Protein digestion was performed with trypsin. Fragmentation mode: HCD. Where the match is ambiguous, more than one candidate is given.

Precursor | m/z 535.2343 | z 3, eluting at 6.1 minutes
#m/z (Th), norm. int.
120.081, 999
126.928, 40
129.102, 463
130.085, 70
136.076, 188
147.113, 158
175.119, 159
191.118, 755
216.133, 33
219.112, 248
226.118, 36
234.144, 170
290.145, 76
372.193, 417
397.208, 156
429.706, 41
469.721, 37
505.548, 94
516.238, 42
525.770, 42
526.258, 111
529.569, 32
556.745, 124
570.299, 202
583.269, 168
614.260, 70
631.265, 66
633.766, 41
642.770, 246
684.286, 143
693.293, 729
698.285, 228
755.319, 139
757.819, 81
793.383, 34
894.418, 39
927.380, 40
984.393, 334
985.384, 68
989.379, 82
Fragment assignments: 147.113: y_1 +K, 234.144: y_2 +S, 397.208: y_3 +Y, 526.258: y_4 +E, 583.269: y_5 +G, 755.319: y_7 +GD, 927.380: y_9 +GD, 984.393: y_10 +G, 556.745: y_11²⁺ +K, 614.260: y_12²⁺ +D, 642.770: y_13²⁺ +G, 693.293: y_14²⁺ +T, 219.112: b_2 +AF, 129.102: y_1-H2O, 130.085: y_1-NH3, 216.133: y_2-H2O, 633.766: y_13-H2O²⁺, 684.286: y_14-H2O²⁺, 757.819: y_15-H2O²⁺, 191.118: a_2, 120.081: imm. F, 136.076: imm. Y
Assignment: AFTGDKGGDGDGEYSK, secure
Calculated mass: 1602.6798 Da | Intensity explained: 76% | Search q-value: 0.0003 | Stretches of unproven order: A1-F2, G8-D9, G10-D11